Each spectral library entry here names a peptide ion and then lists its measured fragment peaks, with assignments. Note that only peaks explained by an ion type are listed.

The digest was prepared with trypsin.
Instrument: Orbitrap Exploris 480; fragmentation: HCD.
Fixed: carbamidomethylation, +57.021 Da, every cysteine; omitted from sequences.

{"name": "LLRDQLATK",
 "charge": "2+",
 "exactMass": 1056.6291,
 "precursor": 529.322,
 "mz": [101.071, 129.102, 130.086, 147.113, 230.150, 244.094, 248.161, 319.197, 498.306, 520.319, 626.359, 739.449, 782.492, 810.487, 814.444, 911.526],
 "rel_int": [26, 100, 37, 75, 34, 12, 61, 17, 15, 23, 22, 28, 18, 87, 10, 45],
 "ann": ["imm. Q", "y1-H2O+", "y1-NH3+", "y1+", "y2-H2O+", "int(DQ)", "y2+", "y3+", "b4+", "precursor-H2O++", "b5+", "b6+", "a7+", "b7+", "y7-NH3+", "b8+"]}
How sure: 0.99

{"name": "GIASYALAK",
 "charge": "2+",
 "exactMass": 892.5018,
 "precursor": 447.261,
 "mz": [129.102, 130.086, 131.081, 136.076, 143.118, 147.113, 159.076, 171.113, 218.150, 322.140, 331.234, 393.177, 548.311, 565.334, 652.365, 723.403],
 "rel_int": [28, 13, 23, 19, 100, 25, 19, 37, 8, 6, 6, 10, 19, 7, 19, 55],
 "ann": ["y1-H2O+", "y1-NH3+", "int(AS-CO)", "imm. Y", "a2+", "y1+", "int(AS)", "b2+", "y2+", "int(ASY)", "y3+", "int(ASYA)", "y5-NH3+", "y5+", "y6+", "y7+"]}
How sure: 0.90